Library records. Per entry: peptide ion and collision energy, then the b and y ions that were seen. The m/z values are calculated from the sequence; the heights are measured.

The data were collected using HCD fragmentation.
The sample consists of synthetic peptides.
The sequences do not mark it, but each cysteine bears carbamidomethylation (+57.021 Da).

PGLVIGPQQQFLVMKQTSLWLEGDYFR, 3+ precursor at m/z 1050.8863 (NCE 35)
155.081	410	b2
175.119	180	y1
268.166	999	b3
367.234	586	b4
480.318	200	b5
485.251	225	y3
657.299	148	y5
786.342	105	y6
899.426	196	y7
1085.505	157	y8
1198.589	114	y9
1285.621	147	y10
1307.660	95	y21++
1336.171	141	y22++
1386.669	184	y11
1392.713	88	y23++
1514.727	132	y12
1642.822	109	y13
1773.863	101	y14

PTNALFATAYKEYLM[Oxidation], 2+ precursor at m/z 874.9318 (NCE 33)
166.053	774	y1
199.108	209	b2
279.137	275	y2
313.151	452	b3
384.188	999	b4
442.201	58	y3
497.272	353	b5
644.340	96	b6
654.335	84	b12++
699.338	270	y5
715.377	73	b7
862.401	178	y6
933.439	150	y7
1034.486	153	y8
1105.523	167	y9
1252.592	271	y10
1365.676	87	y11

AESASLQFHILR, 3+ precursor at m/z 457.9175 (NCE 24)
175.119	57	y1
201.087	444	b2
269.677	13	y4++
288.119	37	b3
288.203	64	y2
343.211	20	y5++
359.156	3	b4
401.287	63	y3
407.240	59	y6++
463.782	122	y7++
507.298	364	y8++
538.346	113	y4
542.817	174	y9++
586.333	999	y10++
650.854	59	y11++
685.414	133	y5
813.473	103	y6
926.557	20	y7
1013.589	30	y8
1084.626	1	y9

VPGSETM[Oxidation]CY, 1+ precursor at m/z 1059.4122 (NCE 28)
197.128	74	b2
254.150	15	b3
341.182	43	b4
342.112	257	y2
470.225	242	b5
489.147	206	y3
571.272	187	b6
590.195	200	y4
718.308	239	b7
719.237	27	y5
806.270	40	y6
863.291	108	y7
878.338	263	b8
960.344	999	y8

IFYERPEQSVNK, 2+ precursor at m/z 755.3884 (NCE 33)
147.113	280	y1
261.156	999	y2
261.160	999	b2
360.224	76	y3
447.256	105	y4
575.315	71	y5
575.780	57	b9++
625.312	85	y10++
625.314	85	b10++
698.846	132	y11++
709.367	182	b5
801.410	127	y7
935.462	233	b7
957.511	76	y8
1063.521	154	b8
1150.553	373	b9
1249.617	694	y10
1249.621	694	b10
1363.664	202	b11
1396.686	123	y11

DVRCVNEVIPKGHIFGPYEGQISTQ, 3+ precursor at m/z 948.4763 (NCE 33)
147.076	939	y1
248.124	567	y2
335.156	143	y3
371.204	51	b3
372.677	21	b6++
437.198	231	b7++
448.240	39	y4
486.732	85	b8++
531.234	23	b4
630.303	56	b5
744.346	106	b6
752.888	186	b13++
809.430	124	b14++
873.388	492	b7
882.964	176	b15++
911.475	197	b16++
972.457	527	b8
1041.533	97	b18++
1085.541	999	b9
1106.054	174	b19++
1134.565	184	b20++
1182.594	32	b10
1198.594	348	b21++
1255.136	75	b22++
1298.652	37	b23++
1310.688	52	b11